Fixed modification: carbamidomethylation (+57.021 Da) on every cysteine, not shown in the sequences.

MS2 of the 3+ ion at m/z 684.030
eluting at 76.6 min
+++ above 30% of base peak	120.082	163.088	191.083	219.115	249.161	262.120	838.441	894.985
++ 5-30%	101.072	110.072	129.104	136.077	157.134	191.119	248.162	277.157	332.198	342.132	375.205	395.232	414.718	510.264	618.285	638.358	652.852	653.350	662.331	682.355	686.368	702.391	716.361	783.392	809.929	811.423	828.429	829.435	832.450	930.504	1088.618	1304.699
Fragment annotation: y15++ (838.441); F immonium (120.082); b2+ (262.120); b1+ (191.083); a1+ (163.088); y16++ (894.985); y17++ (930.504); y15-H2O++ (829.435); b15++ (828.429); y14++ (809.929); H immonium (110.072); y1-H2O+ (129.104); y11++ isotope (653.350); y3+ (395.232); y11+ (1304.699); y12++ (702.391); y9+ (1088.618); Q immonium (101.072); y5+ (638.358); y2+ (248.162); b3+ (375.205); y4+ (510.264); y11++ (652.852)
Putative peptide: [+43.0058]-FAIGSQVSEHSIIKDFTK
Estimated confidence: 99%
Modified residues: carbamylation on the N-terminus
Intensity explained: 73%
Protein: DNA replication licensing factor MCM5 (MCM5, P33992)
Protein positions: 683-700
Taxon: Homo sapiens
Measured neutral mass: 2049.068 Da

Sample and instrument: Species of origin: Homo sapiens. Sample conditions: extract: whole proteome; method: triplex SILAC (light/medium/heavy), basic reversed-phase fractionation, Q Exactive; silac mix: light DMSO, medium lenalidomide 1 uM, heavy lenalidomide 10 uM; fraction: 18. The proteins underwent trypsin digestion. How were the ions fragmented? By HCD.